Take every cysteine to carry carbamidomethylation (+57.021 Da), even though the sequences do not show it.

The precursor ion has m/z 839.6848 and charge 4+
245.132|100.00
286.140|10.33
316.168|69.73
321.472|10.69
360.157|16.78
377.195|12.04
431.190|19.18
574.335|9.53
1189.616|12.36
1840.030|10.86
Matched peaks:
y3+ +MAR 377.20
y10+ 1189.62
b2+ +ML 245.13
b3+ +A 316.17
internal-AVD 286.14
internal-DPF 360.16
internal-DPFA 431.19
Peptide matches: {"MLAVDPFADENNLILHFLINKNDILDMAR": "about even, 60%"}
Precursor neutral mass: 3354.710 Da

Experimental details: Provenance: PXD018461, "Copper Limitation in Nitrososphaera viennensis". Sampled organism(s): Nitrososphaera viennensis EN76. Recorded for this sample: strain: EN76; material: cells; treatment: copper limitation (TETA chelator); time: 13 days; extract: TRIzol protein extract. The sample was digested using trypsin. What were the spectra measured on? Q Exactive Plus. Where isotope peaks gave a fragment's charge, it was converted to its singly charged m/z.